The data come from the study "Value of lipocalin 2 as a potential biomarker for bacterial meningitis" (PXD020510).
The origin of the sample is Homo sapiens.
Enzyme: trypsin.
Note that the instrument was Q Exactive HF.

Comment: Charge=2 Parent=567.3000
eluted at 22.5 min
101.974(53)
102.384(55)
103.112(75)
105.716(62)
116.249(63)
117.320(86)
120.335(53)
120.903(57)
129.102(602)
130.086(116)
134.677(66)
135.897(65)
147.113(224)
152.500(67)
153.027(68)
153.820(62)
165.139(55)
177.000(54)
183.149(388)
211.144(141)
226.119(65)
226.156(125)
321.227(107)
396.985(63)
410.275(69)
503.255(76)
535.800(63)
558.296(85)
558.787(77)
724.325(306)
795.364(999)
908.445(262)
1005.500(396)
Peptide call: KPIAGGGGFSDK
Confidence: 90%
Close rivals: nothing close
Modified residues: none; Elemental formula: C50H80N14O16; Monoisotopic mass: 1132.5877 Da; Error: -2.0 ppm; Share of listed intensity explained: 78%; Bond coverage: 5 of 11; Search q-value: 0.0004; Protein match: CD99 antigen-like protein 2 (CD99L2, Q8TCZ2)
Explained peaks: y9 795.364, y1-H2O 129.102, y11 1005.500, int(PI-CO) 183.149, y8 724.325, y10 908.445, y1 147.113, int(PI) 211.144, b2 226.156, y1-NH3 130.086, b3-H2O 321.227, parent-H2O^2 558.296, parent-NH3^2 558.787, y11^2 503.255, b4 410.275